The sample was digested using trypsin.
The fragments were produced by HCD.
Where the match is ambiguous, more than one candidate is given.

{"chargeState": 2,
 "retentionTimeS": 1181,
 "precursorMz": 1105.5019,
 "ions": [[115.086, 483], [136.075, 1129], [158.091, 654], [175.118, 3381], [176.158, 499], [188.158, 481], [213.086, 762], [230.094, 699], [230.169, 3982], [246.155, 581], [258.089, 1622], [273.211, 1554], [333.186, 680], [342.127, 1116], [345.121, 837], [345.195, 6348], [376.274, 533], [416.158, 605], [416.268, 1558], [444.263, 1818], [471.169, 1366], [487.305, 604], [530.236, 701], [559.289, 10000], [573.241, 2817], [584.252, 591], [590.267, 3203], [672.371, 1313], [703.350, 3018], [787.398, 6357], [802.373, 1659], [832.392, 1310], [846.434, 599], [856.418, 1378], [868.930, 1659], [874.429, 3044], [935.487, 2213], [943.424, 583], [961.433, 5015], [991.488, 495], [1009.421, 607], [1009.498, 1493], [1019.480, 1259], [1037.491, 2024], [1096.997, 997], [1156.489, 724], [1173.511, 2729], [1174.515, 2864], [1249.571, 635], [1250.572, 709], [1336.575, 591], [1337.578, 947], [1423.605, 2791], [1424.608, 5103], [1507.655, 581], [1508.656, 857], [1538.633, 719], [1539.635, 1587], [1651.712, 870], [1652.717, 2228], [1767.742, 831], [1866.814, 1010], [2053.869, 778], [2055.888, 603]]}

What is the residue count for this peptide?
Peptide length = 17 residues.

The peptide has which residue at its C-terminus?
R, that is, arginine.

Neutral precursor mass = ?
2208.989 Da, the result of (m/z minus 1.00728) times 2.

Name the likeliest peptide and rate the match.
1. (+229.16)-DVDIDSYPDEELPC(+57.02)SAR (0.99)

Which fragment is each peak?
175.118 y1 +R, 246.155 y2 +A, 333.186 y3 +S, 590.267 y5 +PC(+57.02), 703.350 y6 +L, 832.392 y7 +E, 961.433 y8 +E, 1173.511 y10 +PD, 1336.575 y11 +Y, 1423.605 y12 +S, 1538.633 y13 +D, 1651.712 y14 +I, 345.195 b1 +(+229.16)-D, 444.263 b2 +V, 559.289 b3 +D, 672.371 b4 +I, 787.398 b5 +D, 874.429 b6 +S, 1037.491 b7 +Y, 1249.571 b9 +PD, 1507.655 b11 +EE, 158.091 y1-NH3, 573.241 y5-NH3, 943.424 y8-H2O, 1156.489 y10-NH3, 856.418 b6-H2O, 1019.480 b7-H2O, 416.268 a2, 846.434 a6, 1009.498 a7, 1096.997 p-NH3(2+), 213.086 internal-PD, 230.094 internal-PC(+57.02)-CO, 258.089 internal-PC(+57.02), 342.127 internal-PDE, 345.121 internal-PC(+57.02)S, 416.158 internal-PC(+57.02)SA, 471.169 internal-PDEE, 584.252 internal-PDEEL, 136.075 imm. Y, 230.169 intact tag, 1174.515 y10 13C, 1250.572 b9 13C, 1337.578 y11 13C, 1508.656 b11 13C

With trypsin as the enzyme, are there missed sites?
Missed cleavages: none.